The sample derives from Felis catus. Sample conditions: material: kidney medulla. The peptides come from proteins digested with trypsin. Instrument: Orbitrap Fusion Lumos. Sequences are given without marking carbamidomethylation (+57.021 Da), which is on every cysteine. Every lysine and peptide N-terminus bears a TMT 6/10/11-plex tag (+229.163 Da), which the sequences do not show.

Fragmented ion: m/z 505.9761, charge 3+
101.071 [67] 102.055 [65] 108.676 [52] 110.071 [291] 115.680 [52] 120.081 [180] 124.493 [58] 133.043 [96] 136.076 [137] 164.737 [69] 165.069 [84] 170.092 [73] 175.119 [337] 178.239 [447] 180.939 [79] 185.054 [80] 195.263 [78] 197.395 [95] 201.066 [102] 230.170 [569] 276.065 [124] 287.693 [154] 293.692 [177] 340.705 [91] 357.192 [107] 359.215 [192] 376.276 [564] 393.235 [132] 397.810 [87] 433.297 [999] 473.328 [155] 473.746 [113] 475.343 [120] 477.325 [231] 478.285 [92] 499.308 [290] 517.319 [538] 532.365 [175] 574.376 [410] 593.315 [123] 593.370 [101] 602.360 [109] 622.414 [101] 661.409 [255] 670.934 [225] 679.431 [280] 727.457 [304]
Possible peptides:
1) VTSPLQSPTK [almost certain, 99%]
Modified residues: only the fixed ones | Calculated monoisotopic mass: 1514.9074 Da | Precursor mass error: -0.6 ppm | Bonds covered: 6 of 9 | Source protein: Pleckstrin homology domain containing A7 (PLEKHA5, A0ABI7XND1) | Residues: 948-957 | Organism: Felis catus | Stretches of unproven order: V1-S3, P4-L5
Fragment matches: y1 = 376.276, y2 = 477.325, y3 = 574.376, y3^2+ = 287.693, y4 = 661.409, b3 = 517.319, b5 = 727.457, b3-18 = 499.308, imm(Q) = 101.071, tag ion = 230.170